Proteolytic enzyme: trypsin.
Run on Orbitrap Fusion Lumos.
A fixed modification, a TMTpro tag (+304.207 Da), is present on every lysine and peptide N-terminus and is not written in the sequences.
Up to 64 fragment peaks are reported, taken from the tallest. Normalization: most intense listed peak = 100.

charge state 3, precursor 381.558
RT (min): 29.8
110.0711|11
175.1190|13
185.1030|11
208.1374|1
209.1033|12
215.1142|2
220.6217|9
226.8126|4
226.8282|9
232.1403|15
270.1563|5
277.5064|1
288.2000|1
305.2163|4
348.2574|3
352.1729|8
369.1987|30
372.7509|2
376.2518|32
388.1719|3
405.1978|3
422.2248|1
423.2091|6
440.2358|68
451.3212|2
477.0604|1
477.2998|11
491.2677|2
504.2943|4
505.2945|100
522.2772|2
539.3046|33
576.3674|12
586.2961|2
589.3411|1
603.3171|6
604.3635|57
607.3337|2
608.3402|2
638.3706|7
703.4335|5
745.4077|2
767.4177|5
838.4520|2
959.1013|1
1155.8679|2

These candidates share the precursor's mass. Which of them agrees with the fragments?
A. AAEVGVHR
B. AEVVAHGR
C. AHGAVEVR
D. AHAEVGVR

Option B: AEVVAHGR.

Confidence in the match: 99%
Assigned peaks: 175.1190 -> y1 | 232.1403 -> y2 | 369.1987 -> y3 | 185.1030 -> y3²⁺ | 440.2358 -> y4 | 220.6217 -> y4²⁺ | 539.3046 -> y5 | 270.1563 -> y5²⁺ | 638.3706 -> y6 | 767.4177 -> y7 | 376.2518 -> b1 | 505.2945 -> b2 | 604.3635 -> b3 | 703.4335 -> b4 | 215.1142 -> y2-NH3 | 352.1729 -> y3-NH3 | 422.2248 -> y4-H2O | 423.2091 -> y4-NH3 | 522.2772 -> y5-NH3 | 348.2574 -> a1 | 477.2998 -> a2 | 576.3674 -> a3 | 209.1033 -> AH internal | 110.0711 -> H immonium | 305.2163 -> cleaved tag